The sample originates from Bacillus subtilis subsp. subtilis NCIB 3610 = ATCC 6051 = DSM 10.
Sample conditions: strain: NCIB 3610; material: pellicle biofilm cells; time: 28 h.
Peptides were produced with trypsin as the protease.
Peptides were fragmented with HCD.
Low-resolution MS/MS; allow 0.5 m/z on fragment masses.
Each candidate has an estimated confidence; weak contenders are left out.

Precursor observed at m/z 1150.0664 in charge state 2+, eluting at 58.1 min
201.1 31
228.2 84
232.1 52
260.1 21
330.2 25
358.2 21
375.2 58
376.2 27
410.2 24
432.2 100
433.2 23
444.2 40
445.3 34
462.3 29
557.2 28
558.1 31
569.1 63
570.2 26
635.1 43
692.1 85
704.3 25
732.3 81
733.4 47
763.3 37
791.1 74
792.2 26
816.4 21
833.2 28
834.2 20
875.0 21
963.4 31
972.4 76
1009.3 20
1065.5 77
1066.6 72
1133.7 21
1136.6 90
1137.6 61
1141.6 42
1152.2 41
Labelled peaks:
232.1 y2+ +GR
432.2 y4+ +SI
732.3 y6+ +YH
1065.5 y9+ +GYI
1136.6 y10+ +A
228.2 b2+ +NL
375.2 b3+ +F
462.3 b4+ +S
704.3 b6+ +LE
833.2 b7+ +E
358.2 b3-NH3+
444.2 b4-H2O+
557.2 b5-H2O+
816.4 b7-NH3+
569.1 y5+ or y10++
433.2 y4+ isotope
733.4 y6+ isotope
1137.6 y10+ isotope
Possible peptides: {"NLFSLEEMQAAGYIYHSIGR": "firm"}
Modifications: none; Molecular formula: C103H155N27O31S; Theoretical neutral mass: 2298.1103 Da; Precursor error: +3.5 ppm; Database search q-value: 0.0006; Source protein: UDP-glucose 6-dehydrogenase TuaD (tuaD, O32271); Location: 412-431